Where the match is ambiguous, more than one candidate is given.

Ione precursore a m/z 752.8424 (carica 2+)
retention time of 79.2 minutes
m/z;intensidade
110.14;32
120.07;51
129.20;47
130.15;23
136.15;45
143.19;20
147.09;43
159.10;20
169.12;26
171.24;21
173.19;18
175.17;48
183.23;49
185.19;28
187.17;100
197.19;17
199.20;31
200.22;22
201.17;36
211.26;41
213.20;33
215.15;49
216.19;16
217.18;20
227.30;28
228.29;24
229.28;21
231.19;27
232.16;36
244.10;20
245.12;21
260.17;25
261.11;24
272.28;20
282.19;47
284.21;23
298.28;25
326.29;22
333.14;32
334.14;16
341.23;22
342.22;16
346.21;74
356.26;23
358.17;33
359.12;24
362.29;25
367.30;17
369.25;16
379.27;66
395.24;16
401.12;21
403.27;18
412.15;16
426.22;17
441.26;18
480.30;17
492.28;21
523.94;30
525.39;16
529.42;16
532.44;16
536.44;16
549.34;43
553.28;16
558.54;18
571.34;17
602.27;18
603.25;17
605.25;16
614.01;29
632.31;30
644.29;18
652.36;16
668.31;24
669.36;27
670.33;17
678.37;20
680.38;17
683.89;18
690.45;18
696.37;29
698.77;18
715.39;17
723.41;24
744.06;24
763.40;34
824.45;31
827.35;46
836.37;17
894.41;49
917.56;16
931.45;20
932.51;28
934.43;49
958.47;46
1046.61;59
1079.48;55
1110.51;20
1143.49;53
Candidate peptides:
- TLM(ox)GQMMM(ox)GIFGR, probability 0.55
- TLM(ox)GQMM(ox)MGIFGR, probability 0.40
These differ only in where the modification sits.
From protein: Uncharacterized protein (SPN3US_0022, G5DEB5) | Precursor neutral mass: 1503.670 Da
Annotation (first sequence): [(120.07, "Imm-F"), (175.17, "y1"), (187.17, "a2"), (197.19, "b2-H2O"), (215.15, "b2"), (232.16, "y2"), (362.29, "b3"), (379.27, "y3"), (401.12, "b4-H2O"), (492.28, "y4"), (549.34, "y5"), (678.37, "b6"), (696.37, "y6"), (744.06, "precursor-H2O^2+"), (827.35, "y7"), (958.47, "y8"), (1143.49, "y10")]

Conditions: organism=Salmonella phage SPN3US. The sample: material: cells; medium: M9CA medium with glucose. Protease used: trypsin. Mass spectrometer: Orbitrap Fusion Lumos. Fragment m/z values are accurate only to about 0.5.